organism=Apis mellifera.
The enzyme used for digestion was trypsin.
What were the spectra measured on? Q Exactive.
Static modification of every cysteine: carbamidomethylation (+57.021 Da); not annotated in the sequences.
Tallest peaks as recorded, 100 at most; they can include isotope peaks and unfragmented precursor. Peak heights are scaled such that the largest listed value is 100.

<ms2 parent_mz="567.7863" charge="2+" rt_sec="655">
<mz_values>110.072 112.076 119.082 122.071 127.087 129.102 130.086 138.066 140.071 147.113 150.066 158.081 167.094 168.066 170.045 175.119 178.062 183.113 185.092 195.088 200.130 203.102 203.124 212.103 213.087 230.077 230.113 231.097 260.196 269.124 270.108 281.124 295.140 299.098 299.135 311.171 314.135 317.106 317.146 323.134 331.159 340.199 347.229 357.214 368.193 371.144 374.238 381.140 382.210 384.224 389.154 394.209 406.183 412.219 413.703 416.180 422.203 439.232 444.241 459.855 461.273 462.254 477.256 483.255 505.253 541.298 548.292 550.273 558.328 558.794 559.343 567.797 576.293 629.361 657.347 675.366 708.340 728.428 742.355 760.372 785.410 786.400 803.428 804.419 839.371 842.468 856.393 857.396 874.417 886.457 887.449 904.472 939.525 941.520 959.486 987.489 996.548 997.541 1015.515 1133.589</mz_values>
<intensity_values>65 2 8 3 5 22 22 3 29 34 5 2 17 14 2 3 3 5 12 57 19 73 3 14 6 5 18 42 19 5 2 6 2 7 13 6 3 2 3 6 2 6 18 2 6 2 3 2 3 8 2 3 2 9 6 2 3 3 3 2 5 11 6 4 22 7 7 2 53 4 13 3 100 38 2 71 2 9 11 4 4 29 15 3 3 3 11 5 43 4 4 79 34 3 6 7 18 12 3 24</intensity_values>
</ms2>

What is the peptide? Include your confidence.
TETQVNDSLK
Assignment confidence: near certain, 99%

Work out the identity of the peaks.
129.102 -> y(1)-H2O | 130.086 -> y(1)-NH3 | 147.113 -> y(1) | 203.102 -> a(2) | 212.103 -> int TQ-H2O | 213.087 -> b(2)-H2O | 230.077 -> int ND | 230.113 -> int TQ | 231.097 -> b(2) | 260.196 -> y(2) | 314.135 -> b(3)-H2O | 347.229 -> y(3) | 416.180 -> int VNDS | 444.241 -> y(4)-H2O | 462.254 -> y(4) | 576.293 -> y(5) | 675.366 -> y(6) | 785.410 -> y(7)-H2O | 786.400 -> y(7)-NH3 | 803.428 -> y(7) | 886.457 -> y(8)-H2O | 887.449 -> y(8)-NH3 | 904.472 -> y(8)
Likely interfering peptide: HGPNVAPSNLK (2+, m/z 567.31): 195.088 -> b(2) | 374.238 -> y(3) | 406.183 -> b(4) | 461.273 -> y(4) | 505.253 -> b(5) | 558.328 -> y(5) | 629.361 -> y(6) | 728.428 -> y(7) | 760.372 -> b(8) | 842.468 -> y(8) | 874.417 -> b(9) | 939.525 -> y(9) | 996.548 -> y(10)